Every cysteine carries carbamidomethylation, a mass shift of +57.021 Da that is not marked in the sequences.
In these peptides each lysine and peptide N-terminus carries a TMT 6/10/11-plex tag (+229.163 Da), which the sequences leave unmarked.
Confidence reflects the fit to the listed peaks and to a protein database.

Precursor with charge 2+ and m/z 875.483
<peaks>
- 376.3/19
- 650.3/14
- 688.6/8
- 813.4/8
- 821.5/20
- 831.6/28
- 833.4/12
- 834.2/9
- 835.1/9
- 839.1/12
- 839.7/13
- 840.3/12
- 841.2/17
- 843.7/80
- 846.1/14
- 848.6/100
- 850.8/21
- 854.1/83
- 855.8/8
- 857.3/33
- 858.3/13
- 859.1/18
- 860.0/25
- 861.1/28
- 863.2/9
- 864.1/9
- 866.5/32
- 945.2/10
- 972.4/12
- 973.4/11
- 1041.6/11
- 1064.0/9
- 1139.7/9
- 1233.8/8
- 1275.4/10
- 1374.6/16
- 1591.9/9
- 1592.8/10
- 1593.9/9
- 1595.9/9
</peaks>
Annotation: prec-H2O^2+ = 866.5; y1 = 376.3; b10 = 1374.6; b9 = 1275.4; y8 = 1139.7; y4 = 688.6
Sequence: FSFNSSYNVVK
Confidence in the match: 0.90
Lower-ranked matches: none found
Modifications: only the fixed ones
Molecular formula: C76[13C]8H126N16[15N]2O22
From protein: Swi5-dependent recombination DNA repair protein 1 homolog (SFR1, Q86XK3)
Order taken from the database: F1-F3, N4-Y7, N8-V9

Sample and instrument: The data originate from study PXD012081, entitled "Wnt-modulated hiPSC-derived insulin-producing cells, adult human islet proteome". Derived from Homo sapiens. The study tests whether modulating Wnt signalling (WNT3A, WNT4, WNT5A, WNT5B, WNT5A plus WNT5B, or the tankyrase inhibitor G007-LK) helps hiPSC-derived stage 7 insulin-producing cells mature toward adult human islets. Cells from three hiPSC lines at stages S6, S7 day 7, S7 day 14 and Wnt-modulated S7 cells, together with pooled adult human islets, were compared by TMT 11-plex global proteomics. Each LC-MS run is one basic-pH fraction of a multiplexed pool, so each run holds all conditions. Experimental condition: run type: fraction series; material: hiPSC-derived pancreatic endocrine cells and adult pancreatic islets (mixed in TMT pool); extract: basic pH reversed-phase peptide fraction. The sample was digested using trypsin. Peptides were fragmented with CID and the spectra were recorded on Orbitrap Fusion. Fragment masses are of low resolution, good to about 0.5 m/z.